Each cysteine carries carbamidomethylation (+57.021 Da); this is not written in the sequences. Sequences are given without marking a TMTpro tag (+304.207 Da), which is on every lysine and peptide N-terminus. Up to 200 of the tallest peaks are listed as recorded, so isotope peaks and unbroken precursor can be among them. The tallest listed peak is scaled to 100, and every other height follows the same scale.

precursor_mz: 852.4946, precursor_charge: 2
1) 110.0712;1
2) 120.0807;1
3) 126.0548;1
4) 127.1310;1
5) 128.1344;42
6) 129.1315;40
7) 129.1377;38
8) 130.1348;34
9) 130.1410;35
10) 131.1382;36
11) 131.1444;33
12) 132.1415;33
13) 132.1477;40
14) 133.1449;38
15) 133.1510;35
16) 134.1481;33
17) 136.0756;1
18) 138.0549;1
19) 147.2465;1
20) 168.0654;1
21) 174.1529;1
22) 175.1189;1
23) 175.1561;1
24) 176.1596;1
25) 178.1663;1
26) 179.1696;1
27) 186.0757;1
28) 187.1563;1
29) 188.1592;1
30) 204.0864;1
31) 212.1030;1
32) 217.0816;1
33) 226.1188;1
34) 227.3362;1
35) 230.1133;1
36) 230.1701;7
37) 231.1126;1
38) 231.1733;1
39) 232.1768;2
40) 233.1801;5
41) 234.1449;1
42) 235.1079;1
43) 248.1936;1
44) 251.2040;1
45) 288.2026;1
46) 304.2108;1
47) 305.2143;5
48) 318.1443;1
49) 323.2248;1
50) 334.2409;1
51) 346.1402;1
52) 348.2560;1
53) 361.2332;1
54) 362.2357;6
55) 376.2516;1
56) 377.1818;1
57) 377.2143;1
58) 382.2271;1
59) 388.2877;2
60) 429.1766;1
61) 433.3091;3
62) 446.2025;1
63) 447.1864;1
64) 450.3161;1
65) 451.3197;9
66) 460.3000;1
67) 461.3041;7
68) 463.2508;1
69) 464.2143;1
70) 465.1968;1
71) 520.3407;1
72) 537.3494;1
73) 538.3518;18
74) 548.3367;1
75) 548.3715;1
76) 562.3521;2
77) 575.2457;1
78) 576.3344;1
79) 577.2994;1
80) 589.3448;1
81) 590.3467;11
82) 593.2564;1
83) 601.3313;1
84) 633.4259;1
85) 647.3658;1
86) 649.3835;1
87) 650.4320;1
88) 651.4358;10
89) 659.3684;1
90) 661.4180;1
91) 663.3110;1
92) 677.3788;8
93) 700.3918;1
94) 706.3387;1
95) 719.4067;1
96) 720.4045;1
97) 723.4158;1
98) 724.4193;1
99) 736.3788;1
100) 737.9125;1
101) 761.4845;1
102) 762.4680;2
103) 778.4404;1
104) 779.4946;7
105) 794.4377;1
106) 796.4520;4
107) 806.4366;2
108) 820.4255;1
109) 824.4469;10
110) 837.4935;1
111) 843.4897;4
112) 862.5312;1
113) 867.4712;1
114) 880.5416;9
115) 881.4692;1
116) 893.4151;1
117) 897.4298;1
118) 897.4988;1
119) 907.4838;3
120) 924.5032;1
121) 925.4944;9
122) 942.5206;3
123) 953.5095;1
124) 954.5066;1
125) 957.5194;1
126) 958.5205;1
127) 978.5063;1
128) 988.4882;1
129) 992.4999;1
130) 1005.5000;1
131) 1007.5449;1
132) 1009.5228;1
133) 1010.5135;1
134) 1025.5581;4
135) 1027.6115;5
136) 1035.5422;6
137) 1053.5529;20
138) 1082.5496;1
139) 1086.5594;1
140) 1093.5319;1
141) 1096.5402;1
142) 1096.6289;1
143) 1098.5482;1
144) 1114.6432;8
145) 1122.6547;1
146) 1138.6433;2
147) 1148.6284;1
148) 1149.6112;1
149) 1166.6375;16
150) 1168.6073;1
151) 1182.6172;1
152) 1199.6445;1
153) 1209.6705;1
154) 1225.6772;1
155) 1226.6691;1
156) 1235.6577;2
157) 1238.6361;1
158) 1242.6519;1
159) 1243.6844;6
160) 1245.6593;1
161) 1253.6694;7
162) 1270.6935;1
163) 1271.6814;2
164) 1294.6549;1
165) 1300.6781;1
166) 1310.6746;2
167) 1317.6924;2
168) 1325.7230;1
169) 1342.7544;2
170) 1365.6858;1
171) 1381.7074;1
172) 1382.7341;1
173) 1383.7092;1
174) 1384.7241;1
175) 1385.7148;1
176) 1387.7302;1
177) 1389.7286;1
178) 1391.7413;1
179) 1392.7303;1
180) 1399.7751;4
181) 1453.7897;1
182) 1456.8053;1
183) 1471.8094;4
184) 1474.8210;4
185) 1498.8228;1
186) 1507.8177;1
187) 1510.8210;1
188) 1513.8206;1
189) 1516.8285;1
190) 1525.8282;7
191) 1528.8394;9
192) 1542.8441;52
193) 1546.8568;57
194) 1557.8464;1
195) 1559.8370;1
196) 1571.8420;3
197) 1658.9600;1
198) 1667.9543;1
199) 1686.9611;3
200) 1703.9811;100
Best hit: GVESFTQISK - 99%
Modifications: only the fixed ones; Precursor mass error: -0.3 ppm; Intensity explained: 77%; Bonds covered: 9 of 9; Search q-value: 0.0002; Precursor neutral mass: 1702.975 Da
Fragment assignments:
- 120.0807: imm. F
- 127.1310: tag reporter
- 128.1344: tag reporter
- 129.1315: tag reporter
- 129.1377: tag reporter
- 130.1348: tag reporter
- 130.1410: tag reporter
- 131.1382: tag reporter
- 131.1444: tag reporter
- 132.1415: tag reporter
- 132.1477: tag reporter
- 133.1449: tag reporter
- 133.1510: tag reporter
- 134.1481: tag reporter
- 305.2143: cleaved tag
- 334.2409: a1
- 362.2357: b1
- 377.1818: internal FTQ
- 433.3091: a2
- 451.3197: y1
- 461.3041: b2
- 464.2143: internal SFTQ
- 465.1968: internal ESFT
- 520.3407: y2-H2O
- 538.3518: y2
- 562.3521: a3
- 590.3467: b3
- 633.4259: y3-H2O
- 649.3835: a4
- 651.4358: y3
- 659.3684: b4-H2O
- 677.3788: b4
- 761.4845: y4-H2O
- 762.4680: y4-NH3
- 779.4946: y4
- 796.4520: a5
- 806.4366: b5-H2O
- 824.4469: b5
- 843.4897: precursor-H2O++
- 862.5312: y5-H2O
- 880.5416: y5
- 897.4988: a6
- 907.4838: b6-H2O
- 925.4944: b6
- 1025.5581: a7
- 1027.6115: y6
- 1035.5422: b7-H2O
- 1053.5529: b7
- 1096.6289: y7-H2O
- 1114.6432: y7
- 1138.6433: a8
- 1148.6284: b8-H2O
- 1149.6112: b8-NH3
- 1166.6375: b8
- 1225.6772: y8-H2O
- 1235.6577: b9-H2O
- 1243.6844: y8
- 1253.6694: b9
- 1325.7230: y9-NH3
- 1342.7544: y9
- 1703.9811: precursor

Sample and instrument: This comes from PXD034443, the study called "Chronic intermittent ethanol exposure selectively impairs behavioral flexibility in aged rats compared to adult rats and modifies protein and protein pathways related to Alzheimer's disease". Material from Rattus norvegicus was analysed. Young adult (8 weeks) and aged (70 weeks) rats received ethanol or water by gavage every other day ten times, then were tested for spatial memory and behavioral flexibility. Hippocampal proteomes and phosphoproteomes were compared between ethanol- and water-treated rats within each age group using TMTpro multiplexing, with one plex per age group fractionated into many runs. Conditions of this sample: material: hippocampus; time: aged (70 weeks old at start); tmt mix: ethanol gavage and water gavage rats; fraction: 8. The digestion used trypsin. Recorded on Q Exactive HF.